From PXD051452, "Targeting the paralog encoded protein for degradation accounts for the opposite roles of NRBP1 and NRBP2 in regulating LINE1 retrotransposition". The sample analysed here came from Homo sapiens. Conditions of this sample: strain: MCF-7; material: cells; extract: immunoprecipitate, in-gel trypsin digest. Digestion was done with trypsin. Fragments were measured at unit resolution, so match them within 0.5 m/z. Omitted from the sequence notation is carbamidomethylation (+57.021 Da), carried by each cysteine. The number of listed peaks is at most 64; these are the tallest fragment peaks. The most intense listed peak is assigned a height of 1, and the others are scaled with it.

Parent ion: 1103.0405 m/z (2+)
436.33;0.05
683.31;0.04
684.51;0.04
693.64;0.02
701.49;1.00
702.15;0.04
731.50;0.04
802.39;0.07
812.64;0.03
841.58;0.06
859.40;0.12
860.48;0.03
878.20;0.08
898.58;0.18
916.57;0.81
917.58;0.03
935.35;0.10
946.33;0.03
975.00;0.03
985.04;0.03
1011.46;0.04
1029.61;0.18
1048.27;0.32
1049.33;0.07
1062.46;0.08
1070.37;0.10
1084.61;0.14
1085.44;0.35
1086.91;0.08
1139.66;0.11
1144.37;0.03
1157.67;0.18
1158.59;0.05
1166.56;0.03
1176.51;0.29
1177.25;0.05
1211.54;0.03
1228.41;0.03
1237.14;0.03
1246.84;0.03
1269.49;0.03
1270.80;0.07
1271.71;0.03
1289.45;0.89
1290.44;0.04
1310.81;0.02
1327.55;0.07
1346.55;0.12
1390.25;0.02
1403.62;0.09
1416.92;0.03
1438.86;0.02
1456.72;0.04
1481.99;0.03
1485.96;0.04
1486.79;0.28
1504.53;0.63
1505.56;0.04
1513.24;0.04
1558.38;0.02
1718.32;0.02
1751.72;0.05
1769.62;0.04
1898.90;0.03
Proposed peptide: [Delta:H(2)C(2)]-FGQAATM[Oxidation]EGIGAIGGTPPAFNR
Chance of being right: 40%
Observed mass: 2204.066 Da
Identified fragments: 436.33 -> y3, 701.49 -> y6, 802.39 -> y7, 859.40 -> y8, 916.57 -> y9, 1029.61 -> y10, 1157.67 -> y12, 1270.80 -> y13, 1327.55 -> y14, 1456.72 -> y15, 878.20 -> b8, 935.35 -> b9, 1048.27 -> b10, 1176.51 -> b12, 1289.45 -> b13, 1346.55 -> b14, 1403.62 -> b15, 1504.53 -> b16, 1769.62 -> b19, 683.31 -> y6-H2O, 898.58 -> y9-H2O, 1011.46 -> y10-H2O, 1139.66 -> y12-H2O, 1486.79 -> b16-H2O, 1751.72 -> b19-H2O, 1898.90 -> b20-H2O, 917.58 -> y9 iso1, 1049.33 -> b10 iso1, 1290.44 -> b13 iso1, 1505.56 -> b16 iso1